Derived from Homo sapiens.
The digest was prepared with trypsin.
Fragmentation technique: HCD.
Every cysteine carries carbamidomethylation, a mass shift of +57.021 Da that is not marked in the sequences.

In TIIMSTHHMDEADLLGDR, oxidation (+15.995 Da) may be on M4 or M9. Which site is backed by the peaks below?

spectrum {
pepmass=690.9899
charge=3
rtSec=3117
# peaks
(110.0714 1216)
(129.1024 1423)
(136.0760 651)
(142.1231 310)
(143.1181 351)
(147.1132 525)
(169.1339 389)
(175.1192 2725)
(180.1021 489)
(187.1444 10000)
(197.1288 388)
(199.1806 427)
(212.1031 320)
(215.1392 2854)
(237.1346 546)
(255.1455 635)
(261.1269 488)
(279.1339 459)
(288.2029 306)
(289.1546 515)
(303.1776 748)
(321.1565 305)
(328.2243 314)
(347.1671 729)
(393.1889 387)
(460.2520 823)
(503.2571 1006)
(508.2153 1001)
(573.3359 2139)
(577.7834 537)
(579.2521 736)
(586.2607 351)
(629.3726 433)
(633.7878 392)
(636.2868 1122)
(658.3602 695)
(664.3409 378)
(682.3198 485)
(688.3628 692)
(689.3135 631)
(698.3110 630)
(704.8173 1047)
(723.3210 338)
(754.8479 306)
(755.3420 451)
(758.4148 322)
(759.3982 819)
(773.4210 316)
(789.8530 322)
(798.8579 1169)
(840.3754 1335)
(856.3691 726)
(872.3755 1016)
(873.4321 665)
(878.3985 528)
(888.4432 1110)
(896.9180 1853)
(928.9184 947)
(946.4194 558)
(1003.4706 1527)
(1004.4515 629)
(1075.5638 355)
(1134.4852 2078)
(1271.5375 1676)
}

M4, not M9, is consistent with y11++ at 636.2868, y12++ at 704.8173 and y14++ at 798.8579. The site is M4, that is, TIIM(ox)STHHMDEADLLGDR.

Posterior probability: 99%
Peak annotations: y1+ at 175.1192, y3+ at 347.1671, y4+ at 460.2520, y5+ at 573.3359, y6+ at 688.3628, y7+ at 759.3982, y8+ at 888.4432, y9+ at 1003.4706, y11++ at 636.2868, y12++ at 704.8173, y13++ at 755.3420, y14++ at 798.8579, y15++ at 872.3755, y16++ at 928.9184, b2+ at 215.1392, b3+ at 328.2243, y14-H2O++ at 789.8530, y15-CH4SO++ at 840.3754, y16-CH4SO++ at 896.9180, b2-H2O+ at 197.1288, a2+ at 187.1444, int IM(ox) at 261.1269, imm. H at 110.0714